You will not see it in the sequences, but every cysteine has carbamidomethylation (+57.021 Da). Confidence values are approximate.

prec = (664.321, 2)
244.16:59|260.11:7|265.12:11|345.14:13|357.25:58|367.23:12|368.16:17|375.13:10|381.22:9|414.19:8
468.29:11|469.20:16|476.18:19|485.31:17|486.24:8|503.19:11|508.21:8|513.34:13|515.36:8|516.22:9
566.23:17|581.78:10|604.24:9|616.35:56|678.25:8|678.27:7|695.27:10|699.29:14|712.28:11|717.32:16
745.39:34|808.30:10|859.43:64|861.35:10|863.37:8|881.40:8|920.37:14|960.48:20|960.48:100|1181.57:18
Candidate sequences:
1) FGYTNEMQIPK - high, 99%
Calculated mass: 1326.6278 Da
Bond coverage: 7 of 10
From protein: Large ribosomal subunit protein uL5 (rplE, B8H4E6)
Protein positions: 26-36
Taxon: Caulobacter vibrioides
Observed mass: 1326.627 Da
Stretches of unproven order: F1-Y3, P10-K11
Marked peaks: 244.16 (y2) | 260.11 (int(MQ)) | 265.12 (int(YT)) | 345.14 (int(TNE)) | 357.25 (y3) | 368.16 (b3) | 375.13 (int(NEM)) | 468.29 (y4-17) | 469.20 (b4) | 476.18 (int(TNEM)) | 485.31 (y4) | 503.19 (int(NEMQ)) | 566.23 (b5-17) | 581.78 (y10-18(2+)) | 616.35 (y5) | 695.27 (b6-17) | 712.28 (b6) | 745.39 (y6) | 859.43 (y7) | 960.48 (y8)

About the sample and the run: The sample was taken from Caulobacter vibrioides NA1000. Recorded for this sample: strain: NA1000; material: whole cells. Proteolysis was carried out with trypsin. Instrument | timsTOF Pro.